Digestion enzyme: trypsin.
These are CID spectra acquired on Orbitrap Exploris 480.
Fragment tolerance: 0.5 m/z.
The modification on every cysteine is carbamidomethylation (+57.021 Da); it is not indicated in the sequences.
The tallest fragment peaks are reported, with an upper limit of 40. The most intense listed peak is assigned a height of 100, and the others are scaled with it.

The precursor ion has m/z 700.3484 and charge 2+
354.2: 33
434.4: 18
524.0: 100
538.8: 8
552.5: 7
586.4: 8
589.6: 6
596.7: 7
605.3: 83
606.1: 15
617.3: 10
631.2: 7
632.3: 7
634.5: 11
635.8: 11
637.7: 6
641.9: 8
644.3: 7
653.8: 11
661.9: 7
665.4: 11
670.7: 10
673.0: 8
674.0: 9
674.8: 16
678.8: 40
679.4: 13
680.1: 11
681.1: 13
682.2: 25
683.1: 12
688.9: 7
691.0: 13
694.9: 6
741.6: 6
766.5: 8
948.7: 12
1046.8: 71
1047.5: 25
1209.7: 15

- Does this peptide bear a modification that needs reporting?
  Yes, the peptide carries carbamylation on the N-terminus.

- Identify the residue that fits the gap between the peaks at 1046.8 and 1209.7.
  Delta = 162.9; match: tyrosine (Y) (residue mass 163.1).

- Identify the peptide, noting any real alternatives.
    [+43.0058]-FYPSDITVTWK, probability 0.85

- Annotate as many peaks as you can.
  434.4 y3, 634.5 y5, 1046.8 y9, 524.0 y9(2+), 1209.7 y10, 605.3 y10(2+), 354.2 b2, 766.5 b6, 596.7 y10-H2O(2+), 948.7 b8-H2O

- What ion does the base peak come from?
  What appears at m/z 524.0 is y9(2+), namely the last 9 residues (PSDITVTWK), charge 2+.

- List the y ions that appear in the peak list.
  y3, y5, y9 and y10.

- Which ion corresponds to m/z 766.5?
  At m/z 766.5: b6, corresponding to the first 6 residues (FYPSDI), charge 1+.

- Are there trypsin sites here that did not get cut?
  Zero.